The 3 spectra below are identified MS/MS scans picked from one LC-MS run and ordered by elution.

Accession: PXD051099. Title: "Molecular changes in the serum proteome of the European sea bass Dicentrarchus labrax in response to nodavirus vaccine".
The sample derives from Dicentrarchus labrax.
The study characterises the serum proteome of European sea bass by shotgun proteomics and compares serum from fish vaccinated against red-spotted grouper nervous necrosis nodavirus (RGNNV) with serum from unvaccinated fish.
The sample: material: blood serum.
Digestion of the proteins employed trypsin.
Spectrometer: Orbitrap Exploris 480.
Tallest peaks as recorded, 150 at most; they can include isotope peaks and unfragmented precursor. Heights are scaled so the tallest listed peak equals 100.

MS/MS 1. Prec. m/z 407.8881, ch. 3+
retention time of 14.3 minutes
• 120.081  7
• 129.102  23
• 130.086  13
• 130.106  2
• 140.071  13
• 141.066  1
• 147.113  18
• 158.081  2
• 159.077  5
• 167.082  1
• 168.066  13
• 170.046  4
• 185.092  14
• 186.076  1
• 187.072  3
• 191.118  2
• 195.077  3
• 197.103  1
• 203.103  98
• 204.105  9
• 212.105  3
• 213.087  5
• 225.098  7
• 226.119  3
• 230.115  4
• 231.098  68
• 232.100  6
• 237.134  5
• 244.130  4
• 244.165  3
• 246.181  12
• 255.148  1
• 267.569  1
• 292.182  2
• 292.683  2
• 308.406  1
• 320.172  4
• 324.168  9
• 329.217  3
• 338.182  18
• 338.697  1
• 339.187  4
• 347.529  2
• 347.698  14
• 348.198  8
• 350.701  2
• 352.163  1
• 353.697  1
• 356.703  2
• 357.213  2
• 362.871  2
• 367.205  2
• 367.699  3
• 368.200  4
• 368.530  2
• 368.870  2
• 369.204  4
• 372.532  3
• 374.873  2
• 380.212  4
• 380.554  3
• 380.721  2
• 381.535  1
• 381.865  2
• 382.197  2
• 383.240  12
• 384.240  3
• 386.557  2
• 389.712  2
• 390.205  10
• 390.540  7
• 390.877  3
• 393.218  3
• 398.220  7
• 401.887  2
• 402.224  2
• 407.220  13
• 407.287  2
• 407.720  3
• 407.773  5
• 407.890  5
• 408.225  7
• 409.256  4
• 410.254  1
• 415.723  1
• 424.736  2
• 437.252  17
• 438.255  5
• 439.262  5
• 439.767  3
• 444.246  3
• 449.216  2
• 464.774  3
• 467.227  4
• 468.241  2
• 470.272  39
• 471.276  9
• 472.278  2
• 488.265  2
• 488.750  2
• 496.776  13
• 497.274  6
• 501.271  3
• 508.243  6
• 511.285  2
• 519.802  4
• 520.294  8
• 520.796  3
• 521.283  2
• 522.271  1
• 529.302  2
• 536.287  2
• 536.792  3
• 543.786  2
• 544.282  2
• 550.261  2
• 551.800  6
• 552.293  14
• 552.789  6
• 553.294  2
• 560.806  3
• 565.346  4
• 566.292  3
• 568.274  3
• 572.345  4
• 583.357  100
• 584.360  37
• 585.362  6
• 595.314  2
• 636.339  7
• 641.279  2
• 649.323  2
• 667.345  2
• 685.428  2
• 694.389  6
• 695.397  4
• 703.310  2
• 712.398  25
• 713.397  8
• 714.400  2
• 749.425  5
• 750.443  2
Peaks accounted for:
m/z 147.113: y_1
m/z 246.181: y_2
m/z 393.218: y_3
m/z 508.243: y_4
m/z 636.339: y_5
m/z 749.425: y_6
m/z 496.776: y_8²⁺
m/z 560.806: y_9²⁺
m/z 230.115: b_2
m/z 129.102: y_1-H2O
m/z 130.086: y_1-NH3
m/z 329.217: y_3-CH4SO
m/z 444.246: y_4-CH4SO
m/z 572.345: y_5-CH4SO
m/z 685.428: y_6-CH4SO
m/z 464.774: y_8-CH4SO²⁺
m/z 488.265: y_8-NH3²⁺
m/z 551.800: y_9-H2O²⁺
m/z 552.293: y_9-NH3²⁺
m/z 212.105: b_2-H2O
m/z 213.087: b_2-NH3
m/z 386.557: precursor-CH4SO³⁺
m/z 401.887: precursor-H2O³⁺
m/z 407.890: precursor³⁺
m/z 130.106: y_1-H2O isotope
m/z 402.224: precursor-H2O³⁺ isotope
m/z 408.225: precursor³⁺ isotope
m/z 497.274: y_8²⁺ isotope
Likeliest peptide: TQN[Deamidated]KIKDM[Oxidation]VK, probability 0.95
Measured neutral mass: 1220.642 Da

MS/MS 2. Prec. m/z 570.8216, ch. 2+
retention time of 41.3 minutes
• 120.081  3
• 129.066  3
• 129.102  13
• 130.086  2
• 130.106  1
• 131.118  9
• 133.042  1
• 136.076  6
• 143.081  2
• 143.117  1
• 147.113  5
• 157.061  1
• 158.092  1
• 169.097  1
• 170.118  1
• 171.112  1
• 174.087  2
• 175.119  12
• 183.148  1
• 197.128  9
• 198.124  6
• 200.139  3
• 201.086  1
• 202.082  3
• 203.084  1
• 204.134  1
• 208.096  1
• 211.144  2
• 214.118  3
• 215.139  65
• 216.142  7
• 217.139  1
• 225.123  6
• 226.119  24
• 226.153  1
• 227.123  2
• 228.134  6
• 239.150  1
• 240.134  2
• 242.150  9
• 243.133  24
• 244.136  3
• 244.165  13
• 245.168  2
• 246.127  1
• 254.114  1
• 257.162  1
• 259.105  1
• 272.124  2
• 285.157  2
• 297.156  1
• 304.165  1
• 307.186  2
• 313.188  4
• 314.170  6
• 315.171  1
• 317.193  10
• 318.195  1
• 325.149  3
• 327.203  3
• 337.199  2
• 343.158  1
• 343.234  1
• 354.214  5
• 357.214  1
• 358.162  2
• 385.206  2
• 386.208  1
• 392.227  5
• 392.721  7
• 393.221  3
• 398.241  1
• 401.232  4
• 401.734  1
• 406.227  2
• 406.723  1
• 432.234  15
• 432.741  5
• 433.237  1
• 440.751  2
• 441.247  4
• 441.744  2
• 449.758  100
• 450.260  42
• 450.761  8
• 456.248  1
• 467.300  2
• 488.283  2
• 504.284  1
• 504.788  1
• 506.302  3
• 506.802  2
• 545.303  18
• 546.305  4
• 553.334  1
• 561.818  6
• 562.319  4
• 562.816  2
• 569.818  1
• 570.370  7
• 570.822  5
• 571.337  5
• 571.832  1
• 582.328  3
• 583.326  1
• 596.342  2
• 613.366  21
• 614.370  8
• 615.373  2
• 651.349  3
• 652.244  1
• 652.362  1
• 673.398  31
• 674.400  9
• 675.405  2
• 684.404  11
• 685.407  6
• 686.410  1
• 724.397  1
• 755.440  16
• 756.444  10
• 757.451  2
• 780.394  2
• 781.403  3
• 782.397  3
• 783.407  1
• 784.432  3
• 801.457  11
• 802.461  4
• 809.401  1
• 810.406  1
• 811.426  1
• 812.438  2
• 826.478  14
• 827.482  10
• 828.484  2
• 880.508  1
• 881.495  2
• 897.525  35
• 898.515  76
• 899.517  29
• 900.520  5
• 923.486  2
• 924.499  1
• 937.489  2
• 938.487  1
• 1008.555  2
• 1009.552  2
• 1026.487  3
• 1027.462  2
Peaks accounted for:
m/z 175.119: y_1
m/z 317.193: y_3
m/z 545.303: y_5
m/z 673.398: y_6
m/z 337.199: y_6²⁺
m/z 801.457: y_7
m/z 401.232: y_7²⁺
m/z 898.515: y_8
m/z 449.758: y_8²⁺
m/z 506.302: y_9²⁺
m/z 243.133: b_2
m/z 596.342: b_5
m/z 158.092: y_1-NH3
m/z 784.432: y_7-NH3
m/z 392.227: y_7-H2O²⁺
m/z 392.721: y_7-NH3²⁺
m/z 440.751: y_8-H2O²⁺
m/z 441.247: y_8-NH3²⁺
m/z 225.123: b_2-H2O
m/z 215.139: a_2
m/z 561.818: precursor-H2O²⁺
m/z 570.822: precursor²⁺
m/z 143.081: internal-AA
m/z 183.148: internal-IP-CO
m/z 198.124: internal-PQ-CO
m/z 211.144: internal-IP
m/z 226.119: internal-PQ
m/z 257.162: internal-QK
m/z 354.214: internal-PQK
m/z 357.214: internal-KLD
m/z 467.300: internal-IPQK
m/z 582.328: internal-PQKLD
m/z 216.142: a_2 isotope
m/z 227.123: internal-PQ isotope
m/z 244.136: b_2 isotope
m/z 318.195: y_3 isotope
m/z 393.221: y_7-NH3²⁺ isotope
m/z 401.734: y_7²⁺ isotope
m/z 450.260: y_8²⁺ isotope
m/z 450.761: y_8²⁺ 2nd isotope
m/z 506.802: y_9²⁺ isotope
m/z 546.305: y_5 isotope
m/z 562.319: precursor-H2O²⁺ isotope
m/z 562.816: precursor-H2O²⁺ 2nd isotope
m/z 583.326: internal-PQKLD isotope
m/z 674.400: y_6 isotope
m/z 675.405: y_6 2nd isotope
m/z 802.461: y_7 isotope
m/z 899.517: y_8 isotope
m/z 900.520: y_8 2nd isotope
Likeliest peptide: EIPQKLDAAR, probability 0.99
Measured neutral mass: 1139.629 Da

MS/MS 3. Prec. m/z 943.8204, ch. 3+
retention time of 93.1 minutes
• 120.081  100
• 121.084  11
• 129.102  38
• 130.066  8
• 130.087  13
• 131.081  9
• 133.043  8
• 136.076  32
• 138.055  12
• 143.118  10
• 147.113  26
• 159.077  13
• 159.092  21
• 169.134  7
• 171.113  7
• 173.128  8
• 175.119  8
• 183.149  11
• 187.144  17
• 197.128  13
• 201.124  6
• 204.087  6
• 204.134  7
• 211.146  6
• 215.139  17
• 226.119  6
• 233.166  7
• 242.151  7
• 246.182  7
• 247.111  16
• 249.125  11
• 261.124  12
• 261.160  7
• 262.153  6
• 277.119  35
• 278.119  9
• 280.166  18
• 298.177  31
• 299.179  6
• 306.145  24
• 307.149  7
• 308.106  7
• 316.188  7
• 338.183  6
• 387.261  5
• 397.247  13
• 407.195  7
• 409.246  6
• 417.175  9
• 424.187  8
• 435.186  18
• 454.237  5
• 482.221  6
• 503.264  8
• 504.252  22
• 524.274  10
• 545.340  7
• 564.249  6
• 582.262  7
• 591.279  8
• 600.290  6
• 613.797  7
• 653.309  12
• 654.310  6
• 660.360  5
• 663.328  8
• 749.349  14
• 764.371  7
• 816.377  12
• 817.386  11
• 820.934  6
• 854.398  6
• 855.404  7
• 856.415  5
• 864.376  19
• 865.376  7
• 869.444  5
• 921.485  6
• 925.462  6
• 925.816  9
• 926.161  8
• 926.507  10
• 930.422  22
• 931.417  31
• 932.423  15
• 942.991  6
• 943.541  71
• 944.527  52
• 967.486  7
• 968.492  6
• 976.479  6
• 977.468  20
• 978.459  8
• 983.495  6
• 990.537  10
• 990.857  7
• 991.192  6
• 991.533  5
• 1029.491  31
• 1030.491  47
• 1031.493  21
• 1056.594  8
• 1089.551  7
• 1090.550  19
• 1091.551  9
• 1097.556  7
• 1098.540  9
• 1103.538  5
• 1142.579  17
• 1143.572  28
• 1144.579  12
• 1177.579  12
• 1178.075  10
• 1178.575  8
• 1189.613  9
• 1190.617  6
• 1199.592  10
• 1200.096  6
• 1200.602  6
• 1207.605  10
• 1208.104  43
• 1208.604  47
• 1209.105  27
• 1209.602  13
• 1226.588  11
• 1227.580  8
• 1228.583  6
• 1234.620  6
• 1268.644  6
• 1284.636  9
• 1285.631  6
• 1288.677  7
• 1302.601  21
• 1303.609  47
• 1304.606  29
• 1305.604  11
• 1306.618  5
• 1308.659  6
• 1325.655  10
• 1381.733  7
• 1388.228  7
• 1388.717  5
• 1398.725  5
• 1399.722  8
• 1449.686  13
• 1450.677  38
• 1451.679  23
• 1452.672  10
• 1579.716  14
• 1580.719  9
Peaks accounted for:
m/z 147.113: y_1
m/z 407.195: y_3
m/z 504.252: y_4
m/z 591.279: y_5
m/z 749.349: y_7
m/z 864.376: y_8
m/z 977.468: y_9
m/z 1090.550: y_10
m/z 1189.613: y_11
m/z 1208.104: y_21²⁺
m/z 215.139: b_2
m/z 316.188: b_3
m/z 1268.644: b_11
m/z 1381.733: b_12
m/z 820.934: b_14²⁺
m/z 129.102: y_1-H2O
m/z 130.087: y_1-NH3
m/z 130.066: y_2-NH3²⁺
m/z 424.187: y_8-NH3²⁺
m/z 1199.592: y_21-NH3²⁺
m/z 197.128: b_2-H2O
m/z 298.177: b_3-H2O
m/z 397.247: b_4-H2O
m/z 187.144: a_2
m/z 299.179: b_3-H2O isotope
m/z 865.376: y_8 isotope
m/z 1091.551: y_10 isotope
m/z 1190.617: y_11 isotope
m/z 1200.096: y_21-NH3²⁺ isotope
m/z 1200.602: y_21-NH3²⁺ 2nd isotope
m/z 1208.604: y_21²⁺ isotope
m/z 1209.105: y_21²⁺ 2nd isotope
m/z 1209.602: y_21²⁺ 3rd isotope
Likeliest peptide: LTTVPEENREVIMQVLLDSASPMQ[Deamidated]K, probability 0.95
Measured neutral mass: 2828.439 Da